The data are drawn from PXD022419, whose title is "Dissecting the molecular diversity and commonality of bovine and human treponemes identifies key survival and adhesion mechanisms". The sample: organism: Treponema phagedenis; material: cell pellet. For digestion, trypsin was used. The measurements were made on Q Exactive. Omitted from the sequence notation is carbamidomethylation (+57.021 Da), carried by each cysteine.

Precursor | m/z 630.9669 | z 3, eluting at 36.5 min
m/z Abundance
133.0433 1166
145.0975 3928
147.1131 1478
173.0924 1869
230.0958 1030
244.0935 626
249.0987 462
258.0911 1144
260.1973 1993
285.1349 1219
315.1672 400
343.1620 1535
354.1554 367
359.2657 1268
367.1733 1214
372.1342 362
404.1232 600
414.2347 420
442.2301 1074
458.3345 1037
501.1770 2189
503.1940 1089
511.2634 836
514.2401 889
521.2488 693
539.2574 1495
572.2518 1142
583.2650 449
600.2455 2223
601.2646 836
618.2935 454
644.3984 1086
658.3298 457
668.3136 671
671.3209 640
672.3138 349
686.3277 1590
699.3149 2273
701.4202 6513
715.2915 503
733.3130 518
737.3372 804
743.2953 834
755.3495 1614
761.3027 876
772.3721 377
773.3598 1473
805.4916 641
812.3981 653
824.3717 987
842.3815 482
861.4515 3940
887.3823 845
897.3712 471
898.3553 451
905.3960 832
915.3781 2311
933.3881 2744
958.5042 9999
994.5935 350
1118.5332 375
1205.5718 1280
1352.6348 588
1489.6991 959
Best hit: TATQHFSCPCGGEVVLK
ID confidence: confident
Lower-ranked matches: none
Molecular formula: C80H127N23O26S2
Calculated mass: 1889.8764 Da
Precursor error: +1.3 ppm
Bonds covered: 13 of 16
Protein: Uncharacterized protein (FUT82_06705, A0A0B7GTJ3)
Position in protein: 12-28
Cleavage: one end was not made by the enzyme
Interpreted peaks:
imm C(cam)	133.0433
a2	145.0975
y1	147.1131
b2	173.0924
internal CP-CO	230.0958
internal GGE	244.0935
internal CP	258.0911
y2	260.1973
internal HF	285.1349
internal GGEV	343.1620
y3	359.2657
internal TQH	367.1733
internal PCGG	372.1342
internal CGGE	404.1232
y4	458.3345
internal PCGGE	501.1770
a5	511.2634
internal TQHF	514.2401
b5-H2O	521.2488
b5	539.2574
internal PCGGEV	600.2455
y6	644.3984
a6	658.3298
b6-H2O	668.3136
b6	686.3277
y7	701.4202
b7-H2O	755.3495
b7	773.3598
y8	861.4515
a8	905.3960
b8-H2O	915.3781
b8	933.3881
y9	958.5042
y10	1118.5332
y11	1205.5718
y12	1352.6348
y13	1489.6991